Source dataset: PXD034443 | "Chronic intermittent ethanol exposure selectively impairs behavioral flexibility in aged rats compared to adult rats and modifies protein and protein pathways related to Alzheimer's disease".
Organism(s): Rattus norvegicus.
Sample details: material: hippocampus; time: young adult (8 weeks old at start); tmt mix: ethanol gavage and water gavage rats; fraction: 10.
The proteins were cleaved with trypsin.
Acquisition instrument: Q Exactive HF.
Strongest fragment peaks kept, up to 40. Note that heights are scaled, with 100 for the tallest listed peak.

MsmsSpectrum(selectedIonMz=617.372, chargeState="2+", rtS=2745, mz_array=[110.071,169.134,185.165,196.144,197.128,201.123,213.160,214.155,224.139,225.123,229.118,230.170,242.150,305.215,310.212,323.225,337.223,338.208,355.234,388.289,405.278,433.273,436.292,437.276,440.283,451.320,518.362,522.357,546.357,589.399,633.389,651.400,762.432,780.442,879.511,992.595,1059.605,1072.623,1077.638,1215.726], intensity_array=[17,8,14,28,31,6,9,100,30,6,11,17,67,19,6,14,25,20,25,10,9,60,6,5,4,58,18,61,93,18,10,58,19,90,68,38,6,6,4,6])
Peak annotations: y1 at 451.32, y2 at 522.36, y3 at 651.40, y4 at 780.44, y5 at 879.51, y6 at 992.60, b2 at 242.15, b3 at 355.23, y3-H2O at 633.39, y4-H2O at 762.43, b2-H2O at 224.14, b2-NH3 at 225.12, b3-H2O at 337.22, b3-NH3 at 338.21, b4-H2O at 436.29, b4-NH3 at 437.28, a2 at 214.16, int(IV-CO) at 185.17, int(VE-CO) at 201.12, int(IV) at 213.16, int(VE) at 229.12, intact tag at 305.22
Proposed sequence: QIIVEEAK[+304.2071] (high, 99%)
Theoretical neutral mass: 1232.7301 Da
From protein: Cofilin 2, muscle (Predicted), isoform CRA_b (Cfl2, A6HBL2)
Taxon: Rattus norvegicus
Measured neutral mass: 1232.729 Da